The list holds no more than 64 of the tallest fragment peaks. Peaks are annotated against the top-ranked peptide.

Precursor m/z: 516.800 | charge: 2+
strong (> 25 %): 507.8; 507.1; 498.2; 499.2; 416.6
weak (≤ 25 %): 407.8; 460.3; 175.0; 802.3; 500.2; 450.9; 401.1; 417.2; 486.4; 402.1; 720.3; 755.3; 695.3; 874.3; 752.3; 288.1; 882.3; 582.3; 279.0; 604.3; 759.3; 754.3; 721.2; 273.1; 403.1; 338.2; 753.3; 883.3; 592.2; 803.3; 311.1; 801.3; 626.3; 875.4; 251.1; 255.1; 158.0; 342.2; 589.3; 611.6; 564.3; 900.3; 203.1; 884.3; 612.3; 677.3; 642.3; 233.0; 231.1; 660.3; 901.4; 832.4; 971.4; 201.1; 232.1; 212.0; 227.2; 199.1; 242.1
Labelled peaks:
288.1,y2 +HK[Label:2H(4)]
582.3,y4 +FF
695.3,y5 +L
832.4,y6 +H
416.6,y6²⁺
460.3,y7²⁺ +S
201.1,b2 +IS
338.2,b3 +H
882.3,b7
417.2,y3-H2O
564.3,y4-H2O
507.8,precursor-H2O²⁺
883.3,b7 13C
Proposed peptide: ISHLFFHK[Label:2H(4)], probability 99%
Modifications: a SILAC label on K8 | Molecular formula: C51H69[2H]4N13O10 | Calculated monoisotopic mass: 1031.5854 Da | Intensity explained: 29% | Protein's organism: Homo sapiens | Measured neutral mass: 1031.585 Da

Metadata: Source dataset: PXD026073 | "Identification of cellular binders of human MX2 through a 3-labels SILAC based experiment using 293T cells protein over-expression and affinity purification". The sample derives from Homo sapiens. The study searches for cellular proteins that bind the interferon-induced antiviral protein MX2 in human 293T cells. Tagged MX2, MX1, the MX2 R11-13A mutant, GFP or GFP fused to the MX2 amino-terminal domain, or empty vector were over-expressed in cells labelled by 3-plex SILAC, affinity purified, pooled and compared by binding protein ratios. Experimental condition: strain: 293T; material: cell lysate; extract: streptavidin affinity purification. Digestion: trypsin. The peptides were measured on LTQ Orbitrap Velos. The fragment scans are low resolution (about ±0.5 m/z).